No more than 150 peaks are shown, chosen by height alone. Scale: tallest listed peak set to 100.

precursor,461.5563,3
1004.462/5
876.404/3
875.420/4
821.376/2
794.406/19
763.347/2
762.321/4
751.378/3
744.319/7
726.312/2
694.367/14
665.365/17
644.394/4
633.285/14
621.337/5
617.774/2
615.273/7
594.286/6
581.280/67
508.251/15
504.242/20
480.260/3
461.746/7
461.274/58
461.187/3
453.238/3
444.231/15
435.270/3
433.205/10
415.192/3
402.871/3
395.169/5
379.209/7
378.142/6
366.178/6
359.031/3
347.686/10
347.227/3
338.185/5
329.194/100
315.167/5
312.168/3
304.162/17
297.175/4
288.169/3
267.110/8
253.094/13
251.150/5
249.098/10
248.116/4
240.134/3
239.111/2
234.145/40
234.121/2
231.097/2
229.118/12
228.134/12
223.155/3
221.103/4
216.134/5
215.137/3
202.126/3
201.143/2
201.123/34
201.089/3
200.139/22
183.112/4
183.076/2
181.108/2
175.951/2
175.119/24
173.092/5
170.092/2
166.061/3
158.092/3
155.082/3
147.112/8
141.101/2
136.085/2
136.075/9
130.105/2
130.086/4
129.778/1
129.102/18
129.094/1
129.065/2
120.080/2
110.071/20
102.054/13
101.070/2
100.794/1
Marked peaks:
175.119: y1
304.162: y2
433.205: y3
504.242: y4
633.285: y5
762.321: y6
1004.462: y8
379.209: b3
508.251: b4
621.337: b5
158.092: y1-NH3
415.192: y3-H2O
615.273: y5-H2O
744.319: y6-H2O
480.260: a4
395.169: int(QHE)
101.070: immonium Q
102.054: immonium E
110.071: immonium H
Candidate peptides:
- LQHELEEAEER [toss-up, 50%]
- IQHELEEAEER [toss-up, 50%]
Observed mass: 1381.647 Da

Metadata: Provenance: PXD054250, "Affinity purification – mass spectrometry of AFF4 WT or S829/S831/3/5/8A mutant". Sample species: Homo sapiens. The sample: strain: HEK293T; material: cells; treatment: insulin; dose: 100 nM; time: 30 min; extract: anti-FLAG immunoprecipitation. Enzymatic digestion was performed using trypsin. Instrument for these spectra: Orbitrap Fusion Lumos. Where isotope peaks gave a fragment's charge, it was converted to its singly charged m/z.